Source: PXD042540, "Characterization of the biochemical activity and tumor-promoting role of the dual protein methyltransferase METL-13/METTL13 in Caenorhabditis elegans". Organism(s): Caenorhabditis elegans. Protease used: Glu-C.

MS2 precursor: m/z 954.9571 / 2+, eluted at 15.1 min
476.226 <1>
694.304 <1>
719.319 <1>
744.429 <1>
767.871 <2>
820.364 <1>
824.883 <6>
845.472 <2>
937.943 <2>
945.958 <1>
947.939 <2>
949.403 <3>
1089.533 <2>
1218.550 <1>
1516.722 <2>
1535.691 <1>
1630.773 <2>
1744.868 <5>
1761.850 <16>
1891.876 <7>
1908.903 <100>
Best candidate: KSLQSSLTDEESQTNLE, probability 0.99
PTMs: none | Formula: C77H129N21O35 | Monoisotopic mass: 1907.8960 Da | Precursor error: +1.9 ppm | Intensity explained: 87% | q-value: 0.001 | From protein: Transcription termination factor 3, mitochondrial (C50F4.12, Q18746) | Location: 51-67 | Neutral mass: 1907.900 Da | Residues whose order the peaks leave open: K1-L7, E11-Q13
Ion assignments: 476.23 y4 | 744.43 b7 | 767.87 b14++ | 820.36 y7 | 824.88 b15++ | 845.47 b8 | 945.96 prec-H2O++ | 949.40 y8 | 1089.53 b10 | 1516.72 b14-H2O | 1630.77 b15-H2O | 1761.85 b16 | 1908.90 prec